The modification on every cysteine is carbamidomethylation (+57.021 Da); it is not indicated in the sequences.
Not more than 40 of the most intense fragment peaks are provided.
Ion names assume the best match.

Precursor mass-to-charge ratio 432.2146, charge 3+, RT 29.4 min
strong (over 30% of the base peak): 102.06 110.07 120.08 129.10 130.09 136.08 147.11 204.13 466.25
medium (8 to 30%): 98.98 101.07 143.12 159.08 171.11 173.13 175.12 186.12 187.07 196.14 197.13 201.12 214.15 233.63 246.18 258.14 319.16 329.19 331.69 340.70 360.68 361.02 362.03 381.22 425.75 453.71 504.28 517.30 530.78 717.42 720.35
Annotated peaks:
147.11 → y1
204.13 → y2
319.16 → y3
504.28 → y5
720.35 → y7
360.68 → y7++
453.71 → y9++
129.10 → y1-H2O
130.09 → y1-NH3
186.12 → y2-H2O
101.07 → a1
214.15 → a2
102.06 → imm. E
120.08 → imm. F
Possible sequences:
1. QLFGESEGKDGK: high, 99%
Modifications: none
Elemental formula: C55H87N15O21
Backbone bonds with an ion: 6 of 11
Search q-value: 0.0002
Order taken from the database: Q1-F3, G4-E5, S6-E7, G8-K9

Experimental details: The digest was prepared with trypsin. Note that the data were acquired on Q Exactive Plus with HCD fragmentation.